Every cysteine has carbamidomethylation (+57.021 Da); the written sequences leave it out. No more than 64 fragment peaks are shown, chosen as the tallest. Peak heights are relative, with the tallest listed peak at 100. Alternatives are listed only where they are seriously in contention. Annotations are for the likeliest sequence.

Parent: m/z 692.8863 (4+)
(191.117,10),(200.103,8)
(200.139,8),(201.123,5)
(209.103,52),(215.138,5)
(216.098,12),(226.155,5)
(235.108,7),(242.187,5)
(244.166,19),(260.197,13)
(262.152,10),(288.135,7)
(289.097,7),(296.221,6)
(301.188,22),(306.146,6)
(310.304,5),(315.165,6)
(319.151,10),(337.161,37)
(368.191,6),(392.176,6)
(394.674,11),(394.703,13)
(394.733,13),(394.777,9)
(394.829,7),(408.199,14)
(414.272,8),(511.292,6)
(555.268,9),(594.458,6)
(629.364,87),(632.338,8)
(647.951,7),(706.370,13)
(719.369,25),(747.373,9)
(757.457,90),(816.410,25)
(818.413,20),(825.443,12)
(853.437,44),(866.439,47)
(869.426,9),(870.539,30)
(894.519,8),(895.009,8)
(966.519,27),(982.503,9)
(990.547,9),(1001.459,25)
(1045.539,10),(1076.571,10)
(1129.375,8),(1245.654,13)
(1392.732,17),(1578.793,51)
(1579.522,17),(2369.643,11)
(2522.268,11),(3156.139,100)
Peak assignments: b2 = 200.103 | y2-H2O = 226.155 | y2 = 244.166 | AFS-H2O internal = 288.135 | y3 = 301.188 | AFS internal = 306.146 | SIN internal = 315.165 | b3-H2O = 319.151 | b3 = 337.161 | b4 = 408.199 | y4 = 414.272 | y5-NH3 = 511.292 | b5 = 555.268 | y6 = 629.364 | y7 = 757.457 | b8 = 869.426 | y8 = 870.539 | b9 = 982.503
Top candidate: AQHAFSINLAAARGLYDVLKTNLGPK
Probability correct: 0.90
Modifications: none
Elemental formula: C125H202N36O35
Calculated monoisotopic mass: 2767.5133 Da
Precursor mass error: +1.0 ppm
Share of listed intensity explained: 33%

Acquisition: The sample analysed here came from Schistosoma mansoni. Sample conditions: material: esophageal fragment; time: adult, 45 days after mouse infection. The protease here was trypsin.